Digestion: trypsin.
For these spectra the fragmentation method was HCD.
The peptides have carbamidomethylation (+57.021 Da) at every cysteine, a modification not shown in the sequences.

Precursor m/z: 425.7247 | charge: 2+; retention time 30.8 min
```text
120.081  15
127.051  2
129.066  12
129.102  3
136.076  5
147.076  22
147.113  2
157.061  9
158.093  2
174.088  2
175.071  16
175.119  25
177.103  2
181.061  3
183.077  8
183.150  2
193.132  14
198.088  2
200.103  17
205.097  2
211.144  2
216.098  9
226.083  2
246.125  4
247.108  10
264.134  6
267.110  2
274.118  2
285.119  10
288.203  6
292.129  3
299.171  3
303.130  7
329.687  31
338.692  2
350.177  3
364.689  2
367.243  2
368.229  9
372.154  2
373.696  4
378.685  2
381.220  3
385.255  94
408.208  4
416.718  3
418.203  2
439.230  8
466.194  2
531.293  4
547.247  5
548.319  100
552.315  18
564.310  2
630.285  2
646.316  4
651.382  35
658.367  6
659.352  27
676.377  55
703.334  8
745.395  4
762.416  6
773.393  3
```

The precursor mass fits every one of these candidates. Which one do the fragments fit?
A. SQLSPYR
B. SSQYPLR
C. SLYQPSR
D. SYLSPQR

The peptide is SSQYPLR (B). Matching the b and y ions to the spectrum gives 2 for A, 9 for B, 1 for C and 1 for D.

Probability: 99%
Peak annotations:
y4: 548.319
y3: 385.255
y5: 676.377
y5-17: 659.352
y1: 175.119
a2: 147.076
b2: 175.071
b3-18: 285.119
y3-17: 368.229
int. SQ: 216.098
b2-18: 157.061
b3: 303.130
y2: 288.203
int. QY-28: 264.134
Imm-Y: 136.076
y4-17: 531.293
y6-17^2+: 373.696
y6-18: 745.395
p-18^2+: 416.718
int. QY: 292.129
int. PL: 211.144
y3-18: 367.243
int. SQ-18: 198.088
b4: 466.194
y1-17: 158.093
int. PL-28: 183.150
y5^2+: 338.692